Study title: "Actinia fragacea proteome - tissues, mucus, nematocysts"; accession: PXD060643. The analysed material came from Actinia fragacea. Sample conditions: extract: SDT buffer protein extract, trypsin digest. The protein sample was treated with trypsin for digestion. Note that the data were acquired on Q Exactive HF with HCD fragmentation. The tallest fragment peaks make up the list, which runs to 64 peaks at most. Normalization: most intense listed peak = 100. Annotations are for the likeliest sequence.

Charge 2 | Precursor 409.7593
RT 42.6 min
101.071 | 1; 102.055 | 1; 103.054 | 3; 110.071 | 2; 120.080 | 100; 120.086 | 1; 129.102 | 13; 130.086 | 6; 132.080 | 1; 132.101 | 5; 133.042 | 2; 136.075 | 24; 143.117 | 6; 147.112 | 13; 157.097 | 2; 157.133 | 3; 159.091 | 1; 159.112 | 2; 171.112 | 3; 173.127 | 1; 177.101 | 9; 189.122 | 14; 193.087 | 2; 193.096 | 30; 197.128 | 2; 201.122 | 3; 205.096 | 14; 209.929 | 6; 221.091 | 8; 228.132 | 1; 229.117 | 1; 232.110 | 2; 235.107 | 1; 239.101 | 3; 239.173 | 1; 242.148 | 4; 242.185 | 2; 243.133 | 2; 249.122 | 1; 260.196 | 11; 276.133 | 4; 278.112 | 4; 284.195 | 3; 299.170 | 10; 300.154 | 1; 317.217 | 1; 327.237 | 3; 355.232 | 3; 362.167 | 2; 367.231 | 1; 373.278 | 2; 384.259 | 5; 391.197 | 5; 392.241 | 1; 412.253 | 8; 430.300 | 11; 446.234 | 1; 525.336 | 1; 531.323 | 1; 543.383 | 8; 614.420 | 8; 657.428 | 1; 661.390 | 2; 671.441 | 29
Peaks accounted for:
| m/z | ion |
|---|---|
| 147.112 | y1 +K |
| 260.196 | y2 +I |
| 373.278 | y3 +I |
| 430.300 | y4 +G |
| 543.383 | y5 +I |
| 614.420 | y6 +A |
| 671.441 | y7 +G |
| 205.096 | b2 +FG |
| 276.133 | b3 +A |
| 446.234 | b5 +IG |
| 129.102 | y1-H2O |
| 130.086 | y1-NH3 |
| 242.185 | y2-H2O |
| 177.101 | a2 |
| 143.117 | int IG-CO |
| 171.112 | int IG |
| 242.148 | int GAI |
| 284.195 | int IGI |
| 299.170 | int GAIG |
| 355.232 | int AIGI |
| 120.080 | imm. F |
Peptide: FGAIGIIK, probability 0.98
Elemental formula: C40H67N9O9
Error: -2.6 ppm
Share of listed intensity explained: 61%
Cleavages seen: 7 of 7
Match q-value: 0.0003
Order not shown by the fragments: none